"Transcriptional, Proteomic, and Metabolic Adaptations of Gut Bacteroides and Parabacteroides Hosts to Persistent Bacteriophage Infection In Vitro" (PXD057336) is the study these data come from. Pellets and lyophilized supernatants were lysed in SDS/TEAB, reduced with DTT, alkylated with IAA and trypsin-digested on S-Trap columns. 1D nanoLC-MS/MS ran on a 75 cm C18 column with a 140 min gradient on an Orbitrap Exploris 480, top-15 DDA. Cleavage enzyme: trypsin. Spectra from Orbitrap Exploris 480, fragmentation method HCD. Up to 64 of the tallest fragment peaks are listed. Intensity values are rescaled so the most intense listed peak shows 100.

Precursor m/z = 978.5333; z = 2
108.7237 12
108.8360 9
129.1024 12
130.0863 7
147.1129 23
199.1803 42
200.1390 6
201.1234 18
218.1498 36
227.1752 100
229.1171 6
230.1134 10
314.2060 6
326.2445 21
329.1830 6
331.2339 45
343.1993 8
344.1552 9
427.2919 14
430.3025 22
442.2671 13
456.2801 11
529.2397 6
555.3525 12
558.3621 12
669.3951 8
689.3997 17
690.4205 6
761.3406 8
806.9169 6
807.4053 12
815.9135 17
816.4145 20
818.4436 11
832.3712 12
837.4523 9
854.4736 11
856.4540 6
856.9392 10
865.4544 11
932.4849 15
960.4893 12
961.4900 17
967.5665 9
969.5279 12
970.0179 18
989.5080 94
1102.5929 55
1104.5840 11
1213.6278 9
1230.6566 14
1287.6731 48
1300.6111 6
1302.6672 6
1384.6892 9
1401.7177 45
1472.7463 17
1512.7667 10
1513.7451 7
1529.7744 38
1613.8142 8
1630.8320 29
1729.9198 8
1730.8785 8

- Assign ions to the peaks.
  129.1024 y1-H2O; 130.0863 y1-NH3; 147.1129 y1; 199.1803 a2; 200.1390 y2-H2O; 201.1234 y2-NH3; 218.1498 y2; 227.1752 b2; 230.1134 TGA internal; 314.2060 y3-NH3; 326.2445 b3; 329.1830 VTGA internal; 331.2339 y3; 344.1552 TGAN internal; 427.2919 b4; 430.3025 y4; 555.3525 b6; 558.3621 y5; 669.3951 b7; 689.3997 y6; 806.9169 y16-H2O(2+); 807.4053 y16-NH3(2+); 815.9135 y16(2+); 816.4145 y16(2+)+i; 818.4436 y7; 837.4523 b9-NH3; 854.4736 b9; 856.9392 y17-NH3(2+); 865.4544 y17(2+); 932.4849 y8; 967.5665 b10; 969.5279 parent-H2O(2+); 970.0179 parent-NH3(2+); 989.5080 y9; 1102.5929 y10; 1213.6278 y11-NH3; 1230.6566 y11; 1287.6731 y12; 1384.6892 y13-NH3; 1401.7177 y13; 1472.7463 y14; 1529.7744 y15; 1630.8320 y16

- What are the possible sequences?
  ILVTGANGQLGNEMQVLAK - 99%

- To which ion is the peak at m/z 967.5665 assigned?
  It is b10 at m/z 967.5665: the first 10 residues (ILVTGANGQL), charge 1+.